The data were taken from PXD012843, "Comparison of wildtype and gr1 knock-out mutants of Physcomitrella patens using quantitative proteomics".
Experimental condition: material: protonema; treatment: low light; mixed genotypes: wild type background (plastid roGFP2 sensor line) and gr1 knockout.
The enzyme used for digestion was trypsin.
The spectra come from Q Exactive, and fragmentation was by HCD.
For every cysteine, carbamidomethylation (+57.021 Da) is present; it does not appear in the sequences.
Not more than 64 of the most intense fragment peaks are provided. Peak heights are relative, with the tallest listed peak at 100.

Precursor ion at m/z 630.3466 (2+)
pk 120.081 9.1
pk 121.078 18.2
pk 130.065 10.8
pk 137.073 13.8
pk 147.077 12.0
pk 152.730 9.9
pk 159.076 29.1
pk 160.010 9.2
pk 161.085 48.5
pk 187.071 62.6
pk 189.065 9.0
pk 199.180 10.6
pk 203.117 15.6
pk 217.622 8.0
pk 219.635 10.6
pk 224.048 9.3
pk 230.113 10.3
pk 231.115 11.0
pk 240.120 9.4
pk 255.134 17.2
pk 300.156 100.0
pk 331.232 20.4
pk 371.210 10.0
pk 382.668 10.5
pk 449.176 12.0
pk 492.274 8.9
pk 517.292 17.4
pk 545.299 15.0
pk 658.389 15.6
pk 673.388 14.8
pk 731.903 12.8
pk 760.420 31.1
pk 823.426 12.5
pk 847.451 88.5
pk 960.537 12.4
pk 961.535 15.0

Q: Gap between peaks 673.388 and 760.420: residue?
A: It works out to 87.032, which fits serine (S) (residue mass 87.032).

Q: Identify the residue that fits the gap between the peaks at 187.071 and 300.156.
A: A difference of 113.085 is observed; it matches leucine or isoleucine (L/I), residue mass 113.084.

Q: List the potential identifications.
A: DALISSGVADALK, probability 0.99

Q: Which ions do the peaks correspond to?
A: 159.076 is a2, 187.071 is b2, 300.156 is b3, 331.232 is y3, 673.388 is y7, 760.420 is y8, 847.451 is y9, 960.537 is y10, 961.535 is y10 13C

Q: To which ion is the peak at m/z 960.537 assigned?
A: At m/z 960.537: y10, corresponding to the last 10 residues (ISSGVADALK), charge 1+.

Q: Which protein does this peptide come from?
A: FAS1 domain-containing protein (LOC112280789, A0A2K1KNS3), residues 40 to 52.

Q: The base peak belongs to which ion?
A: m/z 300.156 is due to b3, that is, the first 3 residues (DAL), charge 1+.

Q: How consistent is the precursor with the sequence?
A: Against the calculated m/z of 630.3457, the error is +1.4 ppm.